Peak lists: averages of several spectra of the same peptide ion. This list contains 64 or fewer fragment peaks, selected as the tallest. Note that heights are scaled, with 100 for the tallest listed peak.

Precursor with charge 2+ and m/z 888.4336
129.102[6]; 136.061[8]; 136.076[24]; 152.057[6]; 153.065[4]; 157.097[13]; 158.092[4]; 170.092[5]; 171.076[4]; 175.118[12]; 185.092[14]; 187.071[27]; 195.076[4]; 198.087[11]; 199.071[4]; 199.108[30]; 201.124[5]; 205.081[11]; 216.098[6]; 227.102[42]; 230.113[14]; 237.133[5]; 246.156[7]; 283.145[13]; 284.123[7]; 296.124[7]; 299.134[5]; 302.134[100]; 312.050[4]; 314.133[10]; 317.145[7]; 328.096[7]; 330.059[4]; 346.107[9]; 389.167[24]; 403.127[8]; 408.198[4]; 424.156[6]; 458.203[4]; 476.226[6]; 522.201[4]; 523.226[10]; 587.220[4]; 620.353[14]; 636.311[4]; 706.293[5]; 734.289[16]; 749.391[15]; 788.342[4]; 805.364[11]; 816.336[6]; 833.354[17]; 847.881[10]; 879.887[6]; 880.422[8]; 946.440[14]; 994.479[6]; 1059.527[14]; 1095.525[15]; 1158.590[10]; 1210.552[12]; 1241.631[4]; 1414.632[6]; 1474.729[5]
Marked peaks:
m/z 136.076: Imm-Y
m/z 157.097: int SP-28
m/z 185.092: int SP
m/z 187.071: y2-18
m/z 198.087: int QS-18
m/z 199.108: int PE-28
m/z 201.124: int VT
m/z 205.081: y2
m/z 216.098: int QS
m/z 227.102: int PE
m/z 230.113: int TQ
m/z 237.133: int HV
m/z 283.145: a2
m/z 284.123: y3-18
m/z 296.124: int SPE-18
m/z 299.134: int TQS-18
m/z 302.134: y3
m/z 314.133: int SPE
m/z 317.145: int TQS
m/z 389.167: y4
m/z 408.198: int GNHV
m/z 424.156: int N[Deamidated]GNH
m/z 706.293: a6
m/z 734.289: b6
m/z 805.364: a7
m/z 816.336: b7-17
m/z 833.354: b7
m/z 946.440: b8
m/z 1059.527: b9
m/z 1158.590: b10
m/z 1241.631: b11-18
m/z 1474.729: b13
Candidate: FYN[Deamidated]GNHVILVTQSPEG (likely); alternatively FYNGN[Deamidated]HVILVTQSPEG (long shot)
Too few site-determining ions to place the modification firmly.

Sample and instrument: Sample: Escherichia coli. Fragmentation used: HCD.